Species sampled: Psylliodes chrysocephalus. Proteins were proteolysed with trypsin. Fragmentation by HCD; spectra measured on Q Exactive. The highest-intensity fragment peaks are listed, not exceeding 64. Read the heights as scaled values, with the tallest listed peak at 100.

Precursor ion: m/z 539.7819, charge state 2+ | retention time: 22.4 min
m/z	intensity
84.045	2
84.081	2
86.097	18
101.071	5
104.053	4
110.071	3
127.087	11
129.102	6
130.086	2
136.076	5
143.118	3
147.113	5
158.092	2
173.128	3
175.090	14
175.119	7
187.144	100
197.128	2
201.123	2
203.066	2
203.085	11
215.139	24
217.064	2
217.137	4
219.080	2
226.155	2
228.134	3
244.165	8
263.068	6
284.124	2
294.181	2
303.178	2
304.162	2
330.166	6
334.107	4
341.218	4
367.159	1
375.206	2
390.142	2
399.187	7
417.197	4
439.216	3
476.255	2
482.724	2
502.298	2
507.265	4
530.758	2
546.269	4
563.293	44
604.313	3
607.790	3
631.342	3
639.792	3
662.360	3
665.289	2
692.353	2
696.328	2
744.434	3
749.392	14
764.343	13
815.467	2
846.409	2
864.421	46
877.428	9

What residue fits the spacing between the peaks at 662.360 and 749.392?
The spacing of 87.032 matches serine (S), whose residue mass is 87.032.

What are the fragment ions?
175.119 → y1 +R
303.178 → y2 +Q
563.293 → y4 +PY
662.360 → y5 +V
749.392 → y6 +S
864.421 → y7 +D
215.139 → b2 +TI
330.166 → b3 +D
417.197 → b4 +S
158.092 → y1-NH3
546.269 → y4-NH3
846.409 → y7-H2O
197.128 → b2-H2O
399.187 → b4-H2O
187.144 → a2
203.066 → internal DS
84.045 → Imm-Q-NH3
86.097 → Imm-L/I
101.071 → Imm-Q
136.076 → Imm-Y

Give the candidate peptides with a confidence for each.
TIDSVPYQR
Chance of being right: 99%
Further peaks fit a co-eluting peptide: AMIC[Carbamidomethyl]QTMPK (2+, m/z 540.26): y1 147.113, b2 203.085, y2 244.165, y3 375.206, y4 476.255, y5 604.313, y6 764.343, y7 877.428